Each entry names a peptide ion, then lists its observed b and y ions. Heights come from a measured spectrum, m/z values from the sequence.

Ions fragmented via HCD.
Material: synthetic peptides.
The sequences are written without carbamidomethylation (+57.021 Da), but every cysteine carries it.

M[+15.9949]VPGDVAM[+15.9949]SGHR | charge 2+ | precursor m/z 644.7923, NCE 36
175.1190;35% [y(1)]
247.1111;28% [b(2)]
456.2314;21% [y(4)]
521.7404;100% [y(10)²⁺]
603.2668;18% [y(5)]
674.3039;42% [y(6)]
773.3723;25% [y(7)]
888.3992;16% [y(8)]
945.4207;32% [y(9)]
1042.4735;96% [y(10)]

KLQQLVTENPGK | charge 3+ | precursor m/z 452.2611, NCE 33
147.1128;8% [y(1)]
151.0972;1% [y(3)²⁺]
204.1343;11% [y(2)]
242.1863;5% [b(2)]
249.6554;6% [b(4)²⁺]
301.1870;100% [y(3)]
306.1974;2% [b(5)²⁺]
323.1638;7% [y(6)²⁺]
370.2449;9% [b(3)]
406.2554;2% [b(7)²⁺]
415.2299;28% [y(4)]
498.3035;45% [b(4)]
544.2725;14% [y(5)]
611.3875;41% [b(5)]
645.3203;89% [y(6)]
710.4559;5% [b(6)]
744.3887;16% [y(7)]
857.4727;2% [y(8)]

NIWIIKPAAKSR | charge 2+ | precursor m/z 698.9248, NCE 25
175.1190;22% [y(1)]
228.1343;34% [b(2)]
414.2136;61% [b(3)]
492.3217;14% [y(9)²⁺]
527.2977;40% [b(4)]
585.3613;100% [y(10)²⁺]
629.3729;86% [y(6)]
640.3817;13% [b(5)]
757.4679;44% [y(7)]
870.5519;67% [y(8)]
983.6360;42% [y(9)]
1169.7153;27% [y(10)]

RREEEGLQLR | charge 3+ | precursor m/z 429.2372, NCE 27
157.1084;9% [b(2)²⁺]
175.1190;47% [y(1)]
208.6344;2% [y(3)²⁺]
221.6297;19% [b(3)²⁺]
265.1765;4% [y(4)²⁺]
286.1510;37% [b(4)²⁺]
288.2030;19% [y(2)]
293.6872;2% [y(5)²⁺]
350.6723;33% [b(5)²⁺]
379.1830;12% [b(6)²⁺]
416.2616;50% [y(3)]
422.7298;1% [y(7)²⁺]
435.7250;32% [b(7)²⁺]
442.2521;2% [b(3)]
499.7543;100% [b(8)²⁺]
529.3456;13% [y(4)]
556.2964;30% [b(9)²⁺]
565.3016;23% [y(9)²⁺]
586.3671;43% [y(5)]
715.4097;17% [y(6)]
844.4523;8% [y(7)]
870.4428;1% [b(7)]
973.4949;3% [y(8)]

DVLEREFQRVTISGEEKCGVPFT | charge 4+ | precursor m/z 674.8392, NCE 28
120.0655;55% [y(1)]
215.1026;4% [b(2)]
267.1339;10% [y(2)]
364.1867;67% [y(3)]
445.2243;20% [b(7)²⁺]
544.2898;2% [b(14)³⁺]
587.3040;5% [b(15)³⁺]
587.3042;5% [b(9)²⁺]
636.8384;5% [b(10)²⁺]
673.0165;5% [b(17)³⁺]
687.3622;7% [b(11)²⁺]
726.3600;6% [b(18)³⁺]
743.9042;24% [b(12)²⁺]
745.3672;35% [b(19)³⁺]
778.3900;100% [b(20)³⁺]
787.4203;17% [b(13)²⁺]
808.4022;5% [y(7)]
810.7409;8% [b(21)³⁺]
815.9310;11% [b(14)²⁺]
828.0847;3% [y(21)³⁺]
859.7637;47% [b(22)³⁺]
880.4523;34% [b(15)²⁺]
944.9736;61% [b(16)²⁺]
1009.0211;30% [b(17)²⁺]
1167.0813;2% [b(20)²⁺]

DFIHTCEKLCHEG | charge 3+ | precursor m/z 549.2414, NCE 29
205.0819;6% [y(2)]
263.1026;42% [b(2)]
308.1314;2% [y(5)²⁺]
342.1408;9% [y(3)]
372.1789;6% [y(6)²⁺]
376.1867;4% [b(3)]
502.1714;8% [y(4)]
513.2456;8% [b(4)]
516.7155;3% [y(8)²⁺]
567.2393;38% [y(9)²⁺]
614.2933;2% [b(5)]
615.2555;10% [y(5)]
635.7688;100% [y(10)²⁺]
692.3109;44% [y(11)²⁺]
721.3212;22% [b(11)²⁺]
743.3505;5% [y(6)]
765.8450;3% [y(12)²⁺]
903.3665;4% [b(7)]
1133.4714;7% [y(9)]

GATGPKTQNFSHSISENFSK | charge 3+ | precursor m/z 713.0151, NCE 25
129.0659;10% [b(2)]
147.1128;46% [y(1)]
234.1448;28% [y(2)]
524.7565;42% [y(9)²⁺]
568.2725;32% [y(10)²⁺]
613.7993;42% [b(12)²⁺]
657.3153;57% [b(13)²⁺]
711.3308;42% [y(6)]
824.4149;48% [y(7)]
855.4319;22% [b(9)]
878.9161;70% [b(17)²⁺]
911.4469;100% [y(8)]
925.9552;20% [y(16)²⁺]
952.4503;38% [b(18)²⁺]
1004.9898;21% [y(18)²⁺]
1089.5323;39% [b(11)]
1135.5378;21% [y(10)]

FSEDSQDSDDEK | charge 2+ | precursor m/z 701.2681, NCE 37
147.1128;27% [y(1)]
235.1077;59% [b(2)]
276.1554;61% [y(2)]
364.1503;3% [b(3)]
391.1823;41% [y(3)]
479.1772;6% [b(4)]
506.2093;36% [y(4)]
593.2413;100% [y(5)]
708.2682;92% [y(6)]
836.3268;16% [y(7)]
923.3589;88% [y(8)]
1038.3859;79% [y(9)]
1167.4283;37% [y(10)]
1254.4604;42% [y(11)]